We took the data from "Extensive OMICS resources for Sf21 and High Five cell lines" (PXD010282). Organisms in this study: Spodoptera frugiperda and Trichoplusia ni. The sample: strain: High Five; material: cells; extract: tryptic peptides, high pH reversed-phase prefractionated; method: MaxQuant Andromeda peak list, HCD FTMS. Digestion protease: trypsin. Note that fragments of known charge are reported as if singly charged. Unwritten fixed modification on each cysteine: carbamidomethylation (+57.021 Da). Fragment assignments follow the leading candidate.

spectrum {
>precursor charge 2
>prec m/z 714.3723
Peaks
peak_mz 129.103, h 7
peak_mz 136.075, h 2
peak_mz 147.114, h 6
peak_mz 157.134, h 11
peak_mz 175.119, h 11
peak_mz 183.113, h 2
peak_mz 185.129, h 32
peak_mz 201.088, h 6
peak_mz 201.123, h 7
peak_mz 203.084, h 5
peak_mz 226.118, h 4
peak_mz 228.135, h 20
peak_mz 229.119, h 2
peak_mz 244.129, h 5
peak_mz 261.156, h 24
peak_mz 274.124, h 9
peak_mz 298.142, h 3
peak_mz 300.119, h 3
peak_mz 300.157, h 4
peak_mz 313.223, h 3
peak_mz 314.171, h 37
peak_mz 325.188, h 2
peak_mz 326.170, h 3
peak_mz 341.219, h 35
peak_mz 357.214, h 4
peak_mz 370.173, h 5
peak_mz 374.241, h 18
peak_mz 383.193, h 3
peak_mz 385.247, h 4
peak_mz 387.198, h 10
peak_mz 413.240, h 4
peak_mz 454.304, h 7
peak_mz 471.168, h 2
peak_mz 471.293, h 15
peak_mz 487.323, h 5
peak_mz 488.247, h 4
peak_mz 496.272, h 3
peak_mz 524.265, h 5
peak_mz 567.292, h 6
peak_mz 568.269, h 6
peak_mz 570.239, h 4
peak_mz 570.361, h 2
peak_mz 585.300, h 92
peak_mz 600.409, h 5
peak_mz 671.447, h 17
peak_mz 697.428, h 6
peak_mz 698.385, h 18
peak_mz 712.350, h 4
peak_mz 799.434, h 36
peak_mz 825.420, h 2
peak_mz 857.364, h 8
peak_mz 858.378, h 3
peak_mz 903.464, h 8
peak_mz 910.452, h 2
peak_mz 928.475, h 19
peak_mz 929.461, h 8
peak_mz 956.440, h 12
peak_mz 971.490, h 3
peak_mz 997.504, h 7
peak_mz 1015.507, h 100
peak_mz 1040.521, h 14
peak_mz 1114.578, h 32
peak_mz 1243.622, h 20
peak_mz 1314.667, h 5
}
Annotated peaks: a2 (157.134), y1 (175.119), b2 (185.129), internal AE (201.088), internal EV-CO (201.123), internal EV (229.119), internal AEV (300.157), b3 (314.171), y3-NH3 (370.173), a4 (385.247), y3 (387.198), b4 (413.240), y4 (488.247), y5-H2O (567.292), y5-NH3 (568.269), y5 (585.300), y6 (698.385), b7-H2O (712.350), y7 (799.434), y8 (928.475), y9-H2O (997.504), y9 (1015.507), y10 (1114.578), y11 (1243.622), y12 (1314.667)
Candidates, best first: {"LAEVSETIPTPDR": "very strong, 99%"}
Mods: none; Molecular formula: C61H102N16O23; Calculated mass: 1426.7304 Da; Mass error: -0.2 ppm; Protein match: Ecotropic viral integration site 5 ortholog isoform X1 (LOC113495583, A0A7E5VPF0); Position in protein: 38-50; Organism: Trichoplusia ni; Order not shown by the fragments: P11-D12